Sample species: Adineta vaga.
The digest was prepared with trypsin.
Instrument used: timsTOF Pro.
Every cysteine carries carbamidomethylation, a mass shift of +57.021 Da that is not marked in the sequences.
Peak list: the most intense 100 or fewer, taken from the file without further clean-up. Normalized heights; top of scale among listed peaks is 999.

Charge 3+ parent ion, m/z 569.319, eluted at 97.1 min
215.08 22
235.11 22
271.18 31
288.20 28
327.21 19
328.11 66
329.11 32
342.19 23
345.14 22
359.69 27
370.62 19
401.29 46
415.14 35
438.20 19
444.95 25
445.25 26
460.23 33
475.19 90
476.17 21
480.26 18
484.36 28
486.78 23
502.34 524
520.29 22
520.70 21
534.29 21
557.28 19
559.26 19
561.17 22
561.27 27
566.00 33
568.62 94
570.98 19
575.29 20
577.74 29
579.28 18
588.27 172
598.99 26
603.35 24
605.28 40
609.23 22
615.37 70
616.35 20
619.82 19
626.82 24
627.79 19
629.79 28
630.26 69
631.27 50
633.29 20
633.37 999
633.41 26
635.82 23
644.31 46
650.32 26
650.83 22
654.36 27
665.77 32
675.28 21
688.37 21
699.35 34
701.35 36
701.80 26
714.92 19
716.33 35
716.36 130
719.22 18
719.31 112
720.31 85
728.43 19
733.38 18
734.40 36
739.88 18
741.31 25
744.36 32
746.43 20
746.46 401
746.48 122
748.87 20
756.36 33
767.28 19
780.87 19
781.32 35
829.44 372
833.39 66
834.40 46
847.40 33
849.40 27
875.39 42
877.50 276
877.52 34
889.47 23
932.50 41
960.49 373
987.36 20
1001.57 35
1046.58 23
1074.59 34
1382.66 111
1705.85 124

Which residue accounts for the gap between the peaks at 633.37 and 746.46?
The peaks are 113.09 apart, matching leucine or isoleucine (L/I) with residue mass 113.08.

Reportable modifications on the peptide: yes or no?
No, there is none to report.

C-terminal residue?
R, that is, arginine.

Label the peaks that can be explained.
633.37 [y5], 502.34 [y4], 746.46 [y6], 960.49 [b8], 829.44 [b7], 877.50 [y7], 588.27 [internal-PDDFL], 716.36 [b6], 719.31 [internal-PDDFLM], 720.31 [internal-PDDFLM 13C], 615.37 [y5-H2O], 328.11 [internal-PDD], 401.29 [y3], 932.50 [a8], 271.18 [y2-NH3], 288.20 [y2], 688.37 [a6], 616.35 [y5-NH3]

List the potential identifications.
- IKPDDFLMIMTLLR [secure]